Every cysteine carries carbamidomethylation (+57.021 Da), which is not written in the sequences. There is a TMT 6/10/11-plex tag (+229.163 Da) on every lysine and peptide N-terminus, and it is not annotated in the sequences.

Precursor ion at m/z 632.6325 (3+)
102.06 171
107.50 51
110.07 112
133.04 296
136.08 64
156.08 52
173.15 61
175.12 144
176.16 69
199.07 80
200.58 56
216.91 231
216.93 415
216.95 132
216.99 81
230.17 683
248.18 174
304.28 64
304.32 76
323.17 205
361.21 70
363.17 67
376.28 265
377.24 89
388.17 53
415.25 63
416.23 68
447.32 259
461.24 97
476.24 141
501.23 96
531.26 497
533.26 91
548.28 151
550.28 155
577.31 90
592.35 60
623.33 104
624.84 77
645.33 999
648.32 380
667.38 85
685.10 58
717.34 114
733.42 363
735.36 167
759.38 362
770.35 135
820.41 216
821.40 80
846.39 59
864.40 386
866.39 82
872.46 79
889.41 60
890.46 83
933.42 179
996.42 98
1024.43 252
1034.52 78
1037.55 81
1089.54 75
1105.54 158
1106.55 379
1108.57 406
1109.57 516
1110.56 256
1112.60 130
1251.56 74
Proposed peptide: MTGESECLNPSAQSR (prob. 0.99)
Modifications: only the fixed ones
Formula: C72[13C]4H127N22[15N]O29S2
Mass error: +2.1 ppm
Share of listed intensity explained: 39%
Protein's organism: Rattus norvegicus
Measured neutral mass: 1894.876 Da
Peak assignments:
102.06,Imm-E
133.04,Imm-C(cam)
175.12,y1
230.17,cleaved tag
323.17,y6(2+)
361.21,b1
461.24,y4
548.28,y5
645.33,y6
648.32,b4
717.34,b5-H2O
735.36,b5
759.38,y7
846.39,b6-H2O
864.40,b6
872.46,y8
1024.43,b7
1251.56,b9

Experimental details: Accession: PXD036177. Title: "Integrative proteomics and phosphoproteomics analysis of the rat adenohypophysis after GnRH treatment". Species sampled: Rattus norvegicus. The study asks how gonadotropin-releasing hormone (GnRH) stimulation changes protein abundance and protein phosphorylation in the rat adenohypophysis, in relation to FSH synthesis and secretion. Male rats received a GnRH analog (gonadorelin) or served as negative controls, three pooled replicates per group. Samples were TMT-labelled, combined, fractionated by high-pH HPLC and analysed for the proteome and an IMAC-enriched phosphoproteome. Experimental condition: material: adenohypophysis; multiplexed conditions: negative control and GnRH (gonadorelin) treated. Protein digestion was performed with trypsin. How were the spectra acquired? On Q Exactive HF, using HCD.